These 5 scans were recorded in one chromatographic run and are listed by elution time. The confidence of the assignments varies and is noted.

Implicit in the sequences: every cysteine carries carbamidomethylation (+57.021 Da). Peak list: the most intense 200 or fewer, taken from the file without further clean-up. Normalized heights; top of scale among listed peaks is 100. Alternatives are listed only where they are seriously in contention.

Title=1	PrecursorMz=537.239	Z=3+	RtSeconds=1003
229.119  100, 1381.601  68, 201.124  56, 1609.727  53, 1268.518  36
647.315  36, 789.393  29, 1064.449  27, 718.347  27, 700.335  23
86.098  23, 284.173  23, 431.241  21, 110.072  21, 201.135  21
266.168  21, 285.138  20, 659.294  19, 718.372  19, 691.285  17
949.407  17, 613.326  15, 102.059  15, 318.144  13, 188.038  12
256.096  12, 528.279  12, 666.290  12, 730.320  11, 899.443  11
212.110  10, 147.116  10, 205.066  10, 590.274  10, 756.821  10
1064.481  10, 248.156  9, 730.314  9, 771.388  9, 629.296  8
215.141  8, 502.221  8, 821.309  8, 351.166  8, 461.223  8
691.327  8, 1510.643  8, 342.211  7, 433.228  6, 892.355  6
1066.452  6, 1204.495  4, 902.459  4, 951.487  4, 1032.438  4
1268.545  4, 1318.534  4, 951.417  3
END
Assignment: VEIGM(ox)DCAASEFHK
Certainty: 99%
Share of listed intensity explained: 59%
Precursor neutral mass: 1608.695 Da
Ions assigned:
y1+ 147.116
y2+ 284.173
y3+ 431.241
y5+ 647.315
y6+ 718.347
y7+ 789.393
y8+ 949.407
y9+ 1064.449
y11+ 1268.518
y12+ 1381.601
y12++ 691.285
y13+ 1510.643
b2+ 229.119
b7+ 821.309
b8+ 892.355
y5-H2O+ 629.296
y6-H2O+ 700.335
y6-NH3++ 351.166
y7-H2O+ 771.388
a2+ 201.124
GM(ox) internal 205.066
imm(L/I) 86.098
imm(H) 110.072

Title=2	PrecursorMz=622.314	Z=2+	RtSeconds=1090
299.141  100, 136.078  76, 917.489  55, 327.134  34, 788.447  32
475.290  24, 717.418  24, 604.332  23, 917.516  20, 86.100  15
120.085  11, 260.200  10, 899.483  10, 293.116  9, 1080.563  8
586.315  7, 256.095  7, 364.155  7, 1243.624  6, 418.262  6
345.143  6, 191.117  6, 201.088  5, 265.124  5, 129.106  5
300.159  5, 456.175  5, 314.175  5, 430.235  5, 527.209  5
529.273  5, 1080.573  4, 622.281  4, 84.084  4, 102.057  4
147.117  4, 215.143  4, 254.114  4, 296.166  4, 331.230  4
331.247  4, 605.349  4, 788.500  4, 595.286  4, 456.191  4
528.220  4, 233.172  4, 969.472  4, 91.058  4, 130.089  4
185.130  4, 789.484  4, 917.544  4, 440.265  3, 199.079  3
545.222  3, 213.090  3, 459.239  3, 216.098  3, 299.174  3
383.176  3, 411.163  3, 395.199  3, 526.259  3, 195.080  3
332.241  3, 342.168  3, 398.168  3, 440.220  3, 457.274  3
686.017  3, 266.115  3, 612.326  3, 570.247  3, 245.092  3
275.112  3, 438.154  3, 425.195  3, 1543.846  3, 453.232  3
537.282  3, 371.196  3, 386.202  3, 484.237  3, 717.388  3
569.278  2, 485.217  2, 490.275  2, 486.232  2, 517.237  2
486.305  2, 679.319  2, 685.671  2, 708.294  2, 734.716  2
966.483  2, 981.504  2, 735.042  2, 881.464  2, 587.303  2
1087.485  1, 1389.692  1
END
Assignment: YYEAIEGSALK
Certainty: 99%
Share of listed intensity explained: 59%
Precursor neutral mass: 1242.613 Da
Ions assigned:
y2+ 260.200
y3+ 331.230
y4+ 418.262
y5+ 475.290
y6+ 604.332
y7+ 717.418
y8+ 788.447
y9+ 917.489
y10+ 1080.563
b2+ 327.134
b3+ 456.175
b4+ 527.209
y1-NH3+ 130.089
y5-H2O+ 457.274
y6-H2O+ 586.315
y6-NH3+ 587.303
y9-H2O+ 899.483
a2+ 299.141
precursor+ 1243.624
EA internal 201.088
GSA internal 216.098
EGSA internal 345.143
imm(Y) 136.078

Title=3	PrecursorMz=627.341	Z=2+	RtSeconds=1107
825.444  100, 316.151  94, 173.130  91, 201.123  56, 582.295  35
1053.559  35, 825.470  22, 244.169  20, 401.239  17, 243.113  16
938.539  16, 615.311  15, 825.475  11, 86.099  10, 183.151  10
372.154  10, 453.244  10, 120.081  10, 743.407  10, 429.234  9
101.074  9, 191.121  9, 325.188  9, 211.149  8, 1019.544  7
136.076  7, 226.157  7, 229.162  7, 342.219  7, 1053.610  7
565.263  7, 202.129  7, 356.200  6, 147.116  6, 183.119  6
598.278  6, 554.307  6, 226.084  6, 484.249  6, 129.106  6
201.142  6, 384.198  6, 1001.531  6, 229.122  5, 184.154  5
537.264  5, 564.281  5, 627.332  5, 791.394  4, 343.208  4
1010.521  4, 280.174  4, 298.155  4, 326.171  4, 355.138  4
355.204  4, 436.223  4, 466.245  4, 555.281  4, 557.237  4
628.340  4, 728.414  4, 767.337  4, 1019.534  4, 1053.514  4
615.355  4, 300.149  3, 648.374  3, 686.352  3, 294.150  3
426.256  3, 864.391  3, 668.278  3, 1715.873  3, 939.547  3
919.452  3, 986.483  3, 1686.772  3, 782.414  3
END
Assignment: TVDIPINQEPK
Certainty: 90%
Share of listed intensity explained: 61%
Precursor neutral mass: 1252.667 Da
Ions assigned:
y1+ 147.116
y2+ 244.169
y5+ 615.311
y7+ 825.444
y8+ 938.539
y9+ 1053.559
b2+ 201.123
b3+ 316.151
b4+ 429.234
b9+ 1010.521
y2-H2O+ 226.157
y3-H2O+ 355.204
y4-NH3+ 484.249
y5-NH3+ 598.278
a2+ 173.130
a4+ 401.239
PIN internal 325.188
DIP internal 326.171
NQE internal 372.154
PINQ internal 453.244
imm(L/I) 86.099
b2+ isotope 202.129
y8+ isotope 939.547

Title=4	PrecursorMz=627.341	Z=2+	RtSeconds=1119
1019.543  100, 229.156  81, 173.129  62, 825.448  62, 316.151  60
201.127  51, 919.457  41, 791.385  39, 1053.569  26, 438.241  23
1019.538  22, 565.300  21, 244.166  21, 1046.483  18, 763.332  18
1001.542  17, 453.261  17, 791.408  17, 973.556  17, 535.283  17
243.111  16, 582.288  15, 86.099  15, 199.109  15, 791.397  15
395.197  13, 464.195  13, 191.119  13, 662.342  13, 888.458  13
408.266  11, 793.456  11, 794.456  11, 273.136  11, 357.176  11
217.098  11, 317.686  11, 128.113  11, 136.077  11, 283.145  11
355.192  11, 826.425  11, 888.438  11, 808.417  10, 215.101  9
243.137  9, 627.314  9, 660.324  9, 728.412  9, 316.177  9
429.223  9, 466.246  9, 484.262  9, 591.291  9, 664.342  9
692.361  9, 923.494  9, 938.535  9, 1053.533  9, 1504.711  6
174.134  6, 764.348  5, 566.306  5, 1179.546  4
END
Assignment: TVDIPINQEPK
Certainty: 60%
Not ruled out: anything else, 40%
Precursor neutral mass: 1252.667 Da
Ions assigned:
y2+ 244.166
y7+ 825.448
y8+ 938.535
y9+ 1053.569
b2+ 201.127
b3+ 316.151
y7-NH3+ 808.417
a2+ 173.129
PINQE internal 582.288
imm(L/I) 86.099
a2+ isotope 174.134

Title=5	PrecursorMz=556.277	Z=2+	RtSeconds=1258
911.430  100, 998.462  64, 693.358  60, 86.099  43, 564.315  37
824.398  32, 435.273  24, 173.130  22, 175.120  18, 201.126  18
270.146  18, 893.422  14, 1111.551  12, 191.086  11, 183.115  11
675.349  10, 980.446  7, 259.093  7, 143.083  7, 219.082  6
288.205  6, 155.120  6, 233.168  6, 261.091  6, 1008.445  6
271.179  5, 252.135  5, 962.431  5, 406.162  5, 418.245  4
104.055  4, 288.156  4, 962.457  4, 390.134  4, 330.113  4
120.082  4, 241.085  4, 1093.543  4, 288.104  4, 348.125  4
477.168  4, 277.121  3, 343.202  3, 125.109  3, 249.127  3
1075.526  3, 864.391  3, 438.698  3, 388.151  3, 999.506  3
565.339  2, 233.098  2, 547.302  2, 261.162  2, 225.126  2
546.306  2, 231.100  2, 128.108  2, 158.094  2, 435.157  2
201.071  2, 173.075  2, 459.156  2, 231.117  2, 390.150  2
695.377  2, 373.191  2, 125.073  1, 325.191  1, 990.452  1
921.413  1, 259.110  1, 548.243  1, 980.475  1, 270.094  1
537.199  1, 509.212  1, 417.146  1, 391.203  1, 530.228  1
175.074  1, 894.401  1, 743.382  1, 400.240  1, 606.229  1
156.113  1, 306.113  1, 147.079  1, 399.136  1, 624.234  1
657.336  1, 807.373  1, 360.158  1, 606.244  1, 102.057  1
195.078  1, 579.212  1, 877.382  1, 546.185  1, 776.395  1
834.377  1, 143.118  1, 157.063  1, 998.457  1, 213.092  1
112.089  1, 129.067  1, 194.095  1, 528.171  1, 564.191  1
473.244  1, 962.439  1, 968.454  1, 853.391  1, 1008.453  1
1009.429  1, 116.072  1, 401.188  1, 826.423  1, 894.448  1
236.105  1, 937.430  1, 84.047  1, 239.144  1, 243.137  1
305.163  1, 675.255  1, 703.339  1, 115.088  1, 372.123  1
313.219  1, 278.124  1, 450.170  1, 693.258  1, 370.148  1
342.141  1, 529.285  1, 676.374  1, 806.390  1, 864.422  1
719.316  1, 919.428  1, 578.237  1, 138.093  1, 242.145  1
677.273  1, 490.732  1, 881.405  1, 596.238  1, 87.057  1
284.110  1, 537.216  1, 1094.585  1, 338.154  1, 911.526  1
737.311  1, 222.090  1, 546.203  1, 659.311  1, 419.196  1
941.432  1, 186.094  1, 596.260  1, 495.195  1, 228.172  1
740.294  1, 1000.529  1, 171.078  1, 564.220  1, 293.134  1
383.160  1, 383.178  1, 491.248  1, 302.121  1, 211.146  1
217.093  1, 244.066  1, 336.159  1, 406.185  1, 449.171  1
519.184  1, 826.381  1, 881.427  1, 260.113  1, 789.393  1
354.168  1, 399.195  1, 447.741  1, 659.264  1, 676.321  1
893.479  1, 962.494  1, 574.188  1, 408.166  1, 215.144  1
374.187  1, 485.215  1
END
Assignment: LSSMEEFIR
Certainty: 99%
Share of listed intensity explained: 78%
Precursor neutral mass: 1110.539 Da
Ions assigned:
y1+ 175.120
y2+ 288.205
y3+ 435.273
y4+ 564.315
y5+ 693.358
y6+ 824.398
y7+ 911.430
y8+ 998.462
b2+ 201.126
b3+ 288.156
b4+ 419.196
b5+ 548.243
b8+ 937.430
y1-NH3+ 158.094
y2-NH3+ 271.179
y3-NH3+ 418.245
y4-H2O+ 546.306
y5-H2O+ 675.349
y6-H2O+ 806.390
y6-NH3+ 807.373
y7-H2O+ 893.422
y7-NH3+ 894.401
y8-H2O+ 980.446
y8-H2O++ 490.732
b2-H2O+ 183.115
b3-H2O+ 270.146
b4-H2O+ 401.188
b5-H2O+ 530.228
b8-H2O+ 919.428
a2+ 173.130
a4+ 391.203
precursor+ 1111.551
SM-CO internal 191.086
SM-H2O internal 201.071
SM internal 219.082
EE-CO internal 231.100
ME-CO internal 233.098
EE internal 259.093
EF-H2O internal 259.110
ME internal 261.091
FI internal 261.162
EF internal 277.121
SSM-H2O internal 288.104
SSM internal 306.113
SME-H2O internal 330.113
SME internal 348.125
MEE-H2O internal 372.123
EEF-H2O internal 388.151
MEE internal 390.134
EEF internal 406.162
SSME internal 435.157
SMEE internal 477.168
MEEF internal 537.199
imm(L/I) 86.099
imm(E) 102.057
imm(M) 104.055
imm(F) 120.082
EF-H2O internal isotope 260.113
EF internal isotope 278.124

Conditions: Source species: Schistosoma haematobium. Enzyme: trypsin. The instrument used was TripleTOF 5600.